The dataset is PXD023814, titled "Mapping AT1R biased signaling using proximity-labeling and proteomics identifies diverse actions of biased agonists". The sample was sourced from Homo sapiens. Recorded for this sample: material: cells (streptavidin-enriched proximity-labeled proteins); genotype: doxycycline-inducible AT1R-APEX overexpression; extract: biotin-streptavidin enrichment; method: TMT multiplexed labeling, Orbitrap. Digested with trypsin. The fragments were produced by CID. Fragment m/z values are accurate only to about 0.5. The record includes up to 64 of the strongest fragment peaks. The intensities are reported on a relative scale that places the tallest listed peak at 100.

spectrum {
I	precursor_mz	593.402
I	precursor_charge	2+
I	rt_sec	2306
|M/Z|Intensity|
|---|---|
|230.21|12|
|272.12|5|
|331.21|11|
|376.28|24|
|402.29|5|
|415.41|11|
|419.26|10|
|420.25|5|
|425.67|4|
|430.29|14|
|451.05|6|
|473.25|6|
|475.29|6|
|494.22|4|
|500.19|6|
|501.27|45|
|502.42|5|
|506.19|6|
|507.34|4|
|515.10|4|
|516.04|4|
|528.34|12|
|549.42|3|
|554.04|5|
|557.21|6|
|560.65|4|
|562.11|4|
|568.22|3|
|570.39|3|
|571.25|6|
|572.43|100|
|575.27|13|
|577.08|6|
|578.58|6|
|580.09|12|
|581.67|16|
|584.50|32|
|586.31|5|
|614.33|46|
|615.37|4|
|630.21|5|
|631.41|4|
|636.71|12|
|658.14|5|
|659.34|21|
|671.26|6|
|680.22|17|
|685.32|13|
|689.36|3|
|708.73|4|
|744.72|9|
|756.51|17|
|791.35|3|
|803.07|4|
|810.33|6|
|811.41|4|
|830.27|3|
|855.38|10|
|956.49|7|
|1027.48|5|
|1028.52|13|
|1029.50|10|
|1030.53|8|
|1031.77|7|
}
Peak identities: 376.28: y1; 475.29: y2; 572.43: y3; 756.51: y5; 331.21: b1; 430.29: b2; 501.27: b3; 614.33: b4; 402.29: a2; 473.25: a3; 584.50: parent-18^2; 502.42: b3 M+1; 615.37: b4 M+1
Rank 1: [TMT6plex]-TVAIPVK[TMT6plex] [99%]
Modified residues: a TMT 6/10/11-plex tag on the N-terminus and a TMT 6/10/11-plex tag on K7 | Molecular formula: C50[13C]8H102N10[15N]2O13 | Backbone bonds with an ion: 6 of 6 | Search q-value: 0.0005 | Protein's organism: Homo sapiens | Measured neutral mass: 1184.789 Da